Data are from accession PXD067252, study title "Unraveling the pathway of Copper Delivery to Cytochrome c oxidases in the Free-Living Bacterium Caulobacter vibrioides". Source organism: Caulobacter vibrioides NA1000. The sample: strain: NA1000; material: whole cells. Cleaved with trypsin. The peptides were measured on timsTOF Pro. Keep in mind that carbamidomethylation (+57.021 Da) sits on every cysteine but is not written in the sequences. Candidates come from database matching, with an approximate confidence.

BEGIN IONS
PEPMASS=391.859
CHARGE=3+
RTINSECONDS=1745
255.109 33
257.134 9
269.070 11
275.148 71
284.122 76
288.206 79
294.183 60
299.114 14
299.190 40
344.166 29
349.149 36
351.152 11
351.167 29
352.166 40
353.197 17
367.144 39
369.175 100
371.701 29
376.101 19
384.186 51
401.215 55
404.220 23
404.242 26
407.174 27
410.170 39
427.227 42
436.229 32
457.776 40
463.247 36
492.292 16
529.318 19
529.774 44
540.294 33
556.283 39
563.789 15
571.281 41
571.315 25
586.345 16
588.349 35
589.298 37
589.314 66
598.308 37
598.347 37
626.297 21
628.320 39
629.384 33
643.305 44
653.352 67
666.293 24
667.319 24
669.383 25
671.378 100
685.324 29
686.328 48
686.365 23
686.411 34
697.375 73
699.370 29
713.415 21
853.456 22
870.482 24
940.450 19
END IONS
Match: DTDRPWDLR
Chance of being right: 90%
Chemical formula: C50H76N16O17
Theoretical neutral mass: 1172.5574 Da
Matched intensity: 10%
Species: Caulobacter vibrioides
Residues whose order the peaks leave open: T2-R4, W6-D7, L8-R9
Explained peaks:
| m/z | ion |
|---|---|
| 288.206 | y2 |
| 529.774 | y8(2+) |
| 589.314 | y4 |
| 686.365 | y5 |
| 940.450 | y7-NH3 |